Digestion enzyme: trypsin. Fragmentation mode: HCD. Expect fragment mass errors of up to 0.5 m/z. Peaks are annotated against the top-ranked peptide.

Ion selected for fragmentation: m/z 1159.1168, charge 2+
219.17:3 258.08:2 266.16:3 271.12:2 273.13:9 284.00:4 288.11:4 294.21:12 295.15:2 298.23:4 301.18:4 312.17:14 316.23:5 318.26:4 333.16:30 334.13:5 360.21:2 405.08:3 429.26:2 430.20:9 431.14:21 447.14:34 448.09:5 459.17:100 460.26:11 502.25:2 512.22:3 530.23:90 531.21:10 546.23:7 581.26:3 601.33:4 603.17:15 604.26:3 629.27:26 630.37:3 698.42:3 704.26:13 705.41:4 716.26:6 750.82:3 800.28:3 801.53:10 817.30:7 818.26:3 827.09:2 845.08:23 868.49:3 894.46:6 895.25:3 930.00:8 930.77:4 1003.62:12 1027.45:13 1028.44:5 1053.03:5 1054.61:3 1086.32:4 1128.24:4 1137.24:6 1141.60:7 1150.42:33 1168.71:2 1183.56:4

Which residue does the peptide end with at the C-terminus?
Lysine, symbol K.

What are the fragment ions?
y2	333.16
y3	447.14
y4	546.23
y5	603.17
y6	704.26
y9	1027.45
y10	1183.56
y14^2	801.53
y15^2	845.08
y16^2	894.46
y17^2	930.00
y18^2	1003.62
y19^2	1053.03
b3	312.17
b4	459.17
b5	530.23
b6	629.27
b7	716.26
y3-17	430.20
b3-18	294.21
b5-18	512.22
b8-17	800.28
a3	284.00
a4	431.14
a5	502.25
a6	601.33
precursor-18^2	1150.42
y3 13C	448.09
b4 13C	460.26
b5 13C	531.21
y5 13C	604.26
b6 13C	630.37
y6 13C	705.41
y9 13C	1028.44

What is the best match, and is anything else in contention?
(pyro)-QTVFAVSTSETRPILTGVNWK - very strong, 99%